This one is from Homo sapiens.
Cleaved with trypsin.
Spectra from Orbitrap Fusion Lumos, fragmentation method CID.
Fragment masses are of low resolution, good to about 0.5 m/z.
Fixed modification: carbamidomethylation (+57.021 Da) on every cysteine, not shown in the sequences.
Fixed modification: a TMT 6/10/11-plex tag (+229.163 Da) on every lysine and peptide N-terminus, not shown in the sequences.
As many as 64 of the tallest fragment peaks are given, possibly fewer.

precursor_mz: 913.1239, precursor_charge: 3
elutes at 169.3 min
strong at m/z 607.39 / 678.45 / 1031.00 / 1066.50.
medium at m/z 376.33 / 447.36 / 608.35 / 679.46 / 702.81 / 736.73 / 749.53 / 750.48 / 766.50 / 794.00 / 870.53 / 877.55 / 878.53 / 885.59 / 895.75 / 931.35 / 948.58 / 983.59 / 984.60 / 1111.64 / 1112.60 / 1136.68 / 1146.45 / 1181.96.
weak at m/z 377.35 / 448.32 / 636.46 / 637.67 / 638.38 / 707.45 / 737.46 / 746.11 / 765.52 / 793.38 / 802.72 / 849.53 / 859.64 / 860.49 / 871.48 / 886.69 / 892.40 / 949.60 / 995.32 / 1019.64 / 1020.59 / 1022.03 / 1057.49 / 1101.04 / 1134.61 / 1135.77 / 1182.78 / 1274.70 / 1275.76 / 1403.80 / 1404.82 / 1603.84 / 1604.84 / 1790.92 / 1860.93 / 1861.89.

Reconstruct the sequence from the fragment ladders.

A precursor at m/z 913.1239 with charge 3+ means a neutral mass of 2736.350 Da.

y fragments, read from the C-terminus, starting with one water and one proton (19.018):
y1 376.33: +357.31 = K(+229.16)
y2 447.36: +71.03 = A
y3 607.39: +160.03 = C(+57.02)
y4 678.45: +71.06 = A
y5 749.53: +71.08 = A
y6 877.55: +128.02 = Q
y7 948.58: +71.03 = A
y8 1019.64: +71.06 = A
y9 1134.61: +114.97 = D
From the end of the y ladder to the whole peptide (MH+): 1602.75 = a gap, left open

b ladder from the N-terminus, baseline proton = 1.007:
b(n) 636.46: +635.45 = a gap, left open
b(n) 707.45: +70.99 = A
b(n) 870.53: +163.08 = Y
b(n) 983.59: +113.06 = L/I
b(n) 1111.64: +128.05 = Q
b(n) 1274.70: +163.06 = Y
b(n) 1403.80: +129.10 = E
b(n) 1603.84: +200.04 = a gap consistent with A + E, or L/I + S, or T + V
b(n) 1860.93: +257.09 = a gap consistent with A + W, or C(+57.02) + P, or E + Q, or R + T

From these steps alone: <gap 635.45>AYLQYE<gap 200.04>DAAQAACAK. I and L are not distinguished.

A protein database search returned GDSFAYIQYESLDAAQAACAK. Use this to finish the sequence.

635.45 = [TMT6plex]-GDSF (calculated 635.312)
200.04 = SL (calculated 200.116)
Calculated mass 2736.347 Da; observed 2736.350 Da.

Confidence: 0.99
Matched peaks: 376.33 [y1], 377.35 [y1 13C], 447.36 [y2], 448.32 [y2 13C], 607.39 [y3], 636.46 [b4], 678.45 [y4], 707.45 [b5], 746.11 [b11^2], 749.53 [y5], 750.48 [y5 13C], 793.38 [b12-H2O^2], 802.72 [b12^2], 870.53 [b6], 871.48 [b6 13C], 877.55 [y6], 878.53 [y6 13C], 895.75 [b14^2], 931.35 [b15^2], 948.58 [y7], 949.60 [y7 13C], 983.59 [b7], 984.60 [b7 13C], 1019.64 [y8], 1066.50 [b18^2], 1111.64 [b8], 1112.60 [b8 13C], 1134.61 [y9], 1181.96 [b20^2], 1274.70 [b9], 1403.80 [b10], 1404.82 [b10 13C], 1603.84 [b12], 1604.84 [b12 13C], 1860.93 [b15]